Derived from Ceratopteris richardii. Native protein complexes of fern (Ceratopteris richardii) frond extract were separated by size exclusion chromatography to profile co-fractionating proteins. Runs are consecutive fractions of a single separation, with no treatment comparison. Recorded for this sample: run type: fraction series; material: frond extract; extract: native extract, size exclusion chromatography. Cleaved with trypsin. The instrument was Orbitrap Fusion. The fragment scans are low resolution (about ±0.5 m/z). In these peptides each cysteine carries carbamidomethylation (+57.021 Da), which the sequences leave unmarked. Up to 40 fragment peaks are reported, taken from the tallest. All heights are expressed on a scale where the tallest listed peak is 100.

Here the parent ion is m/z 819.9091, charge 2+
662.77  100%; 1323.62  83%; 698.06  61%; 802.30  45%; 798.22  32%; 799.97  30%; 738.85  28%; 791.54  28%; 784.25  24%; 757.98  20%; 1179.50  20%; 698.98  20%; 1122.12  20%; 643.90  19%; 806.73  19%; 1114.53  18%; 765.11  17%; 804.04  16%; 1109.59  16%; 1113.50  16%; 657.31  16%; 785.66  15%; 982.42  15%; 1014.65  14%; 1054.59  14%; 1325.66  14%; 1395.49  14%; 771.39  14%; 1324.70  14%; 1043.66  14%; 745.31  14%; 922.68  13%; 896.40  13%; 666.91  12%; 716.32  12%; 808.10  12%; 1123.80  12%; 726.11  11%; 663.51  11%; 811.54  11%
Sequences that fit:
  MIAPIVDEIAEM[Oxidation]YK (high)
Molecular formula: C73H119N15O23S2 | Theoretical neutral mass: 1637.8045 Da | Share of listed intensity explained: 34% | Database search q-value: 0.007
Labelled peaks: 657.31 is y5 | 1113.50 is y9 | 1323.62 is y11 | 662.77 is y11++ | 698.06 is y12++ | 982.42 is b9 | 1324.70 is y11 isotope